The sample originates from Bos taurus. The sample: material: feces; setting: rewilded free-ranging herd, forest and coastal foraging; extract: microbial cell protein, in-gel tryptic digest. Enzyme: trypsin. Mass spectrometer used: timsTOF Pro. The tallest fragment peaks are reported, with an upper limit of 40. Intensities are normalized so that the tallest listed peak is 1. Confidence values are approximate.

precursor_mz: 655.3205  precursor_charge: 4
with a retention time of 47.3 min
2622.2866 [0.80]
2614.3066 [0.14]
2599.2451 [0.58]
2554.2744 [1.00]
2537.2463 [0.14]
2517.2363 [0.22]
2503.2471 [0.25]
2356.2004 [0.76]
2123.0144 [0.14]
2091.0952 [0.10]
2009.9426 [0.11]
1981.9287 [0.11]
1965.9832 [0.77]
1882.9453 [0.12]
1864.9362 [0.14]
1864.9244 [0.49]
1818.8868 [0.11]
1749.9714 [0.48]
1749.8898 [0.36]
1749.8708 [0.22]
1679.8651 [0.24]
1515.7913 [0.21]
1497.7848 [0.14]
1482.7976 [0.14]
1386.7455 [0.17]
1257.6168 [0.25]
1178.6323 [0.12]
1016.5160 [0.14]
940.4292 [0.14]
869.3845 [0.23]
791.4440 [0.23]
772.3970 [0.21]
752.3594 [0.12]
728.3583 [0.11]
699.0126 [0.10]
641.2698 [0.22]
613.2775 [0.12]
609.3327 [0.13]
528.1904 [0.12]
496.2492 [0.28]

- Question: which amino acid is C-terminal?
  Arginine, symbol R.

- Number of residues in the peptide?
  21 residues in total.

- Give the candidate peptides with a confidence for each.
  DM[Oxidation]HQILDAYENKKPFYLYTGR 99%

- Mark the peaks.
  y19 at 2356.2004, y15 at 1864.9244, y14 at 1749.8898, y4 at 496.2492, y20 at 2503.2471, b7 at 869.3845, b5 at 641.2698, y12 at 1515.7913, y6 at 772.3970, y11 at 1386.7455, b8 at 940.4292, b17 at 2123.0144, y8 at 1016.5160, y12-H2O at 1497.7848, y5 at 609.3327, b4 at 528.1904, a5 at 613.2775, b16 at 2009.9426, y17 at 2091.0952